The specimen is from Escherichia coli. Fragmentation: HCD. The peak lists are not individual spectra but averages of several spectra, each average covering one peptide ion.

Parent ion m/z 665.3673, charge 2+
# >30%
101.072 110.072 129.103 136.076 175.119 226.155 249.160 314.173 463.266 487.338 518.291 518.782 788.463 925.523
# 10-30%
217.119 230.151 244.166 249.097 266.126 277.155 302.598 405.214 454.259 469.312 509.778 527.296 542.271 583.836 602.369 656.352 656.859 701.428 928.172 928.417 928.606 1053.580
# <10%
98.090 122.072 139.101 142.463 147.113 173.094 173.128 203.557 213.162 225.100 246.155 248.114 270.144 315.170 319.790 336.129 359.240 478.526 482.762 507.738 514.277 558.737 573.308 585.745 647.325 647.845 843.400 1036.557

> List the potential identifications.
YLQHSVDKIAR
Confidence: secure

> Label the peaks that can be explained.
175.119 y1, 246.155 y2, 359.240 y3, 487.338 y4, 602.369 y5, 701.428 y6, 788.463 y7, 925.523 y8, 463.266 y8^2, 1053.580 y9, 527.296 y9^2, 583.836 y10^2, 277.155 b2, 405.214 b3, 542.271 b4, 843.400 b7, 454.259 y8-H2O^2, 1036.557 y9-NH3, 518.291 y9-H2O^2, 518.782 y9-NH3^2, 249.160 a2, 514.277 a4, 656.859 precursor-NH3^2, 225.100 internal-HS, 266.126 internal-QH, 101.072 imm Q, 110.072 imm H, 136.076 imm Y